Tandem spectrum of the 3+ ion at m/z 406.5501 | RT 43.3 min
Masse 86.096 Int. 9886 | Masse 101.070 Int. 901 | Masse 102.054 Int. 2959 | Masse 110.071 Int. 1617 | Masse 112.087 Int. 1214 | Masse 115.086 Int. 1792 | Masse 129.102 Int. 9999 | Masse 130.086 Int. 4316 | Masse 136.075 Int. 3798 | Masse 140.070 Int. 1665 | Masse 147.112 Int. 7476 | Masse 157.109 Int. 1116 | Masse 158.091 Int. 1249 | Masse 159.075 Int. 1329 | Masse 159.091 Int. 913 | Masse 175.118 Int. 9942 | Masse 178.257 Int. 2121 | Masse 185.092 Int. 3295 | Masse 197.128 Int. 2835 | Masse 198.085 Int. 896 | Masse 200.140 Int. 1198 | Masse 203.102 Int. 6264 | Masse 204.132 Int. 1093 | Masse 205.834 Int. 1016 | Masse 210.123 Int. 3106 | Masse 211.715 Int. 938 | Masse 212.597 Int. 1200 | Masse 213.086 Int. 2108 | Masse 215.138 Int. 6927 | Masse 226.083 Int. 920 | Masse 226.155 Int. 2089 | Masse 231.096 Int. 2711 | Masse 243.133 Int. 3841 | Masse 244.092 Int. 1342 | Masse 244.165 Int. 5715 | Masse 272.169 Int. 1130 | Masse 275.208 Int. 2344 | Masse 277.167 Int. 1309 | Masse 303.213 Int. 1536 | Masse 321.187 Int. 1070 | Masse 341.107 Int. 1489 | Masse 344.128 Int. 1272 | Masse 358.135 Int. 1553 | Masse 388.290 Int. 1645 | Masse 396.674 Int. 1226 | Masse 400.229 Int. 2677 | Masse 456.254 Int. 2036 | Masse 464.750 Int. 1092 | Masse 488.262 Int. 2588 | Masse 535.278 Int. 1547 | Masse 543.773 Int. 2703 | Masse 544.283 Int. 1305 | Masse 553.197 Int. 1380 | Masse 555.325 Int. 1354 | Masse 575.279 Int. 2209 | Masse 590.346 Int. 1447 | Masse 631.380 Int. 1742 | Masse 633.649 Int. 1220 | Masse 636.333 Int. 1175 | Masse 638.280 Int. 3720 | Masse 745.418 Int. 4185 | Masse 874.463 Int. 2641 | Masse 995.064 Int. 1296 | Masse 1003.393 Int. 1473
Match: IETENDQLKK
Probability correct: 99%
PTMs: none | Matched intensity: 41% | Bonds covered: 7 of 9 | Measured neutral mass: 1216.628 Da
What each peak is:
y1 147.11
y2 275.21
y3 388.29
y5 631.38
y6 745.42
y7 874.46
y8++ 488.26
b2 243.13
y1-H2O 129.10
y1-NH3 130.09
y9-H2O++ 543.77
a2 215.14
internal NDQ 358.14
L/I immonium 86.10
Q immonium 101.07
E immonium 102.05

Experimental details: Experimental condition: organism: Saccharomyces cerevisiae. Protein cleavage by trypsin. Precursor fragmentation: HCD.